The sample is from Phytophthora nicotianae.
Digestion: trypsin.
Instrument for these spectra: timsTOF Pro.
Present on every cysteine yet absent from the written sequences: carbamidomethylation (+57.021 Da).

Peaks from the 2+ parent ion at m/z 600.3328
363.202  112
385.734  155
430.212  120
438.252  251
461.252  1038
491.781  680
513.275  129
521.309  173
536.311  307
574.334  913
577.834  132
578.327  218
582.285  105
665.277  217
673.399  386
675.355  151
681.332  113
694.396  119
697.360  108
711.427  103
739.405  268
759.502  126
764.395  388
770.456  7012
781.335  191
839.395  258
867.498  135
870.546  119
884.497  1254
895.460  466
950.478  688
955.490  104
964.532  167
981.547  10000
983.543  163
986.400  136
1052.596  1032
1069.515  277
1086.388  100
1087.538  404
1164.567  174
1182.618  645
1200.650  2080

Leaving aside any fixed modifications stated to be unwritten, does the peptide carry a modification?
No.

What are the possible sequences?
FAPNPVLAQSR
Match confidence: 99%

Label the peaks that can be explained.
981.547: y9
770.456: y7
884.497: y8
461.252: y4
1052.596: y10
574.334: y5
673.399: y6
739.405: b7
521.309: int. PNPVL
964.532: y9-NH3
385.734: y7²⁺
430.212: b4
711.427: a7